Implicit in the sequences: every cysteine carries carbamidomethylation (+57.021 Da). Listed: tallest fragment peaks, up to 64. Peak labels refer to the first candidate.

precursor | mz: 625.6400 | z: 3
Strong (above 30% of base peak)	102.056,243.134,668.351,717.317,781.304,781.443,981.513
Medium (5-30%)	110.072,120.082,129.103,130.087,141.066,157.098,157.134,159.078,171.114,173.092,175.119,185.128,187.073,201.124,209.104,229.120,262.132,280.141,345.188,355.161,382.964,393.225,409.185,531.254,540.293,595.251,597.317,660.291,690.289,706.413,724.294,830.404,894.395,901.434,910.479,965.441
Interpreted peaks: 102.056 -> imm(E), 110.072 -> imm(H), 120.082 -> imm(F), 157.134 -> int. AI-CO, 159.078 -> int. GE-CO, 171.114 -> int. LG, 175.119 -> y1+, 185.128 -> int. AI, 187.073 -> int. GE, 209.104 -> b2+, 243.134 -> int. LE, 262.132 -> b3-H2O+, 280.141 -> b3+, 345.188 -> y3-CH4SO+, 393.225 -> b4+, 409.185 -> y3+, 531.254 -> y5-CH4SO+, 540.293 -> b5+, 595.251 -> y5+, 597.317 -> b6+, 660.291 -> y6-CH4SO+, 668.351 -> b7+, 717.317 -> y7-CH4SO+, 724.294 -> y6+, 781.443 -> b8+, 830.404 -> y8-CH4SO+, 894.395 -> y8+, 901.434 -> y9-CH4SO+, 910.479 -> b9+, 965.441 -> y9+, 981.513 -> b10+
Top candidate: HAAIFGALEALGEGESM(ox)R [99%]
Mods: oxidation on M17 | Formula: C80H127N23O27S | Calculated monoisotopic mass: 1873.8992 Da | Bond coverage: 13 of 17 | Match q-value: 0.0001 | From protein: DUF2249 domain-containing protein (PHG234, Q7WXA3) | Protein positions: 20-37 | Taxon: Cupriavidus necator

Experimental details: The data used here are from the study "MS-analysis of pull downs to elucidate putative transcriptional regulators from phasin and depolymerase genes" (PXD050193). Biological source: Cupriavidus necator H16. The sample: strain: Re2058/pCB113 (derived from H16); material: promoter pull-down eluate from crude protein extract; medium: mineral salts medium with canola oil and urea; treatment: promoter DNA pull-down. The proteins were cleaved with trypsin. Instrument for these spectra: Q Exactive HF. Fragment peaks have been charge-reduced to 1+ wherever their charge could be determined.